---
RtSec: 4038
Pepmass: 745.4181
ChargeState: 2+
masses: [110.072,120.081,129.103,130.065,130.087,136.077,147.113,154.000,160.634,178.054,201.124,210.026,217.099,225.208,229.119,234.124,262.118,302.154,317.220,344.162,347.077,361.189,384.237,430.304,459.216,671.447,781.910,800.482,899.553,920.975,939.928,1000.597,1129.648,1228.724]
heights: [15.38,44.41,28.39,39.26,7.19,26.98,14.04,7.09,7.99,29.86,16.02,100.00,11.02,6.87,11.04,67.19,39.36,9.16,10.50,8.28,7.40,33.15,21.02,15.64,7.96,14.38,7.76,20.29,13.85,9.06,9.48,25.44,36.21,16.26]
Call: NFVETVELQIGLK (confidence 99%)
Modified residues: none; Calculated monoisotopic mass: 1488.8188 Da; Explained intensity: 57%; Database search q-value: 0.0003; Protein match: Large ribosomal subunit protein uL1y (RPL10AB, P59230); Species: Arabidopsis thaliana
Ions assigned: 120.081 = immonium F | 129.103 = y1-H2O | 130.087 = y1-NH3 | 147.113 = y1 | 201.124 = internal TV | 229.119 = internal VE | 234.124 = a2 | 262.118 = b2 | 317.220 = y3 | 344.162 = b3-NH3 | 361.189 = b3 | 430.304 = y4 | 671.447 = y6 | 800.482 = y7 | 899.553 = y8 | 1000.597 = y9 | 1129.648 = y10 | 1228.724 = y11

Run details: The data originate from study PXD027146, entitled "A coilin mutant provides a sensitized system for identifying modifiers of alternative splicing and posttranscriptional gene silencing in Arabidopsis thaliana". Sampled organism(s): Arabidopsis thaliana. Recorded for this sample: strain: Col-0; material: seedlings; time: 2 weeks old. The peptides result from digestion with trypsin. Tandem mass spectra were obtained on Q Exactive by means of HCD fragmentation.